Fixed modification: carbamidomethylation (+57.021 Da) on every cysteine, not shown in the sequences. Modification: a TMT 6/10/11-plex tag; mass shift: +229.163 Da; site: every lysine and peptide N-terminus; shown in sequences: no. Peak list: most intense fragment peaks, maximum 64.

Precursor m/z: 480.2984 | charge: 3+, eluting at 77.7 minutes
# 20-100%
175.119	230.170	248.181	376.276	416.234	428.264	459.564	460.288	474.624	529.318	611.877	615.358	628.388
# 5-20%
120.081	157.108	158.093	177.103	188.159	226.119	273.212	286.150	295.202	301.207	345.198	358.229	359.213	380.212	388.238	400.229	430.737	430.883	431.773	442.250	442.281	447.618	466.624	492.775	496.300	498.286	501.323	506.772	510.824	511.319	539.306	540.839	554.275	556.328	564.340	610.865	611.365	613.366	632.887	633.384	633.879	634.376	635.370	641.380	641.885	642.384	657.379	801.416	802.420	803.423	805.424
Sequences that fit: {"EGLVVRPQRR": "98%"}
Molecular formula: C59[13C]4H112N21[15N]O16 | Calculated monoisotopic mass: 1437.8731 Da | Error: +0.2 ppm | Share of listed intensity explained: 44% | Backbone bonds with an ion: 6 of 9 | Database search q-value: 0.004 | Source protein: Small ribosomal subunit protein mS26 (MRPS26, Q9BYN8) | Protein's organism: Homo sapiens | Observed mass: 1437.873 Da | Order taken from the database: V5-R6, P7-R9
Annotation: 157.108 = y1-H2O; 158.093 = y1-NH3; 175.119 = y1; 230.170 = tag ion; 359.213 = b1; 388.238 = a2; 416.234 = b2; 442.250 = y3-NH3; 442.281 = b6++; 474.624 = precursor-NH3+++; 501.323 = a3; 529.318 = b3; 539.306 = y4-NH3; 540.839 = y9++; 556.328 = y4; 628.388 = b4; 632.887 = b9++; 633.384 = b9++ isotope

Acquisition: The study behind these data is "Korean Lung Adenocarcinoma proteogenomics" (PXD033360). The sample originates from Homo sapiens. Sample details: material: lung tissue; clinical group: never-smoker lung adenocarcinoma without EGFR or ALK alteration; extract: tryptic peptides, high-pH reversed-phase fraction, global proteome; fraction: 1. The digestion used trypsin. Instrument: Q Exactive, HCD.